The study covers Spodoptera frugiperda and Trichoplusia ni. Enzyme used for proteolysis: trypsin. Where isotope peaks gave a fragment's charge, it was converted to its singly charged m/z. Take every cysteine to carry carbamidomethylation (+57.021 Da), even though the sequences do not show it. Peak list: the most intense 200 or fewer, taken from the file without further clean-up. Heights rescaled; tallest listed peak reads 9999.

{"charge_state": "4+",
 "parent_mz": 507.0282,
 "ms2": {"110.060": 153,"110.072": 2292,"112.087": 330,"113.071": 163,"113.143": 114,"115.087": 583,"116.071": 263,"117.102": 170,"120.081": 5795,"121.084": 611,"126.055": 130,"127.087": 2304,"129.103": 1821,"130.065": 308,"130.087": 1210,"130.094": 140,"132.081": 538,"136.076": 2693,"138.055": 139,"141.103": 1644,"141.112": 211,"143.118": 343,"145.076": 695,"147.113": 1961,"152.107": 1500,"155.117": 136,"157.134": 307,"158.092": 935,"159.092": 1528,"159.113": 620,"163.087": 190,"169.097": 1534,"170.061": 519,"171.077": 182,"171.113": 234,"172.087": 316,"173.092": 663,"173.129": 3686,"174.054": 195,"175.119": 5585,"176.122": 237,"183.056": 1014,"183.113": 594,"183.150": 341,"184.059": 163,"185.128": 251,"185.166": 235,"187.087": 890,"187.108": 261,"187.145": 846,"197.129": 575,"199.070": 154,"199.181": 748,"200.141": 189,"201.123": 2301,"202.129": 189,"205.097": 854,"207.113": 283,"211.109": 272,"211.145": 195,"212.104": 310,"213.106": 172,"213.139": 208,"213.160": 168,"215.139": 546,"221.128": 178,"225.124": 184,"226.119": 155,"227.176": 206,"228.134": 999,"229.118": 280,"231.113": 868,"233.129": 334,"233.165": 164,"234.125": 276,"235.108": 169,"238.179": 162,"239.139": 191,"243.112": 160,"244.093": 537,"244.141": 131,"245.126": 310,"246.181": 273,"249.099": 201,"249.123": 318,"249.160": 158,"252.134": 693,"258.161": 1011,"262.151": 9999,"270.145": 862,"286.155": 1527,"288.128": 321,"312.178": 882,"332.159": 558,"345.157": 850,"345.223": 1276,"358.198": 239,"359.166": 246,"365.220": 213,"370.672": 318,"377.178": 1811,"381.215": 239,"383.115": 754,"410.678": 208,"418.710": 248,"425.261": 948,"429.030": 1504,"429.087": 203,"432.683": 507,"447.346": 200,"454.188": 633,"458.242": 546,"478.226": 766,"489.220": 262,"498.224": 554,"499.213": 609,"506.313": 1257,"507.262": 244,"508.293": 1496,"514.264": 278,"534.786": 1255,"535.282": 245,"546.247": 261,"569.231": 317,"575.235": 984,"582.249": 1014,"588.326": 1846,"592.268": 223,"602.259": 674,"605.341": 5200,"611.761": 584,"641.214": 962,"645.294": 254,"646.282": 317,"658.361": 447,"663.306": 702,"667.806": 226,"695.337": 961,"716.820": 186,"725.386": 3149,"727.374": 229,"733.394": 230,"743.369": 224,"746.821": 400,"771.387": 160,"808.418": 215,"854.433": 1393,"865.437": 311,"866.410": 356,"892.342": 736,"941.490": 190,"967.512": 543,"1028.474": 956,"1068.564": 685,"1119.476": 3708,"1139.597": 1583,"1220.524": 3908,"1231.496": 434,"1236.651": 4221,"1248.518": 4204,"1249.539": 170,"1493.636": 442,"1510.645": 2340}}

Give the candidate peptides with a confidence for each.
TVLNFTLPATLEHYIHR [good]; else TVINFTLPATLEHYIHR [speculative]
The I/L forms fit the peaks equally well.

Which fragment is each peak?
175.12 = y1, 312.18 = y2, 425.26 = y3, 588.33 = y4, 725.39 = y5, 854.43 = y6, 967.51 = y7, 1068.56 = y8, 534.79 = y8²⁺, 1139.60 = y9, 1236.65 = y10, 201.12 = b2, 158.09 = y1-NH3, 286.16 = y4-NH3²⁺, 418.71 = y6-H2O²⁺, 183.11 = b2-H2O, 658.36 = b6-H2O, 173.13 = a2, 252.13 = int(PAT-H2O), 270.15 = int(PAT), 110.07 = immonium H, 112.09 = immonium R-NH3, 120.08 = immonium F, 136.08 = immonium Y, 121.08 = immonium F 13C, 176.12 = y1 13C, 202.13 = b2 13C

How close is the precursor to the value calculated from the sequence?
Computed m/z 507.0284, giving -0.3 ppm error.

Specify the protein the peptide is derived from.
RNA helicase (LOC118277106, A0A9R0EQ90, Spodoptera frugiperda), residues 488 to 504 (not unique: other genes encoding it, 2).

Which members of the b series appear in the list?
b2.

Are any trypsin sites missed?
No site was missed.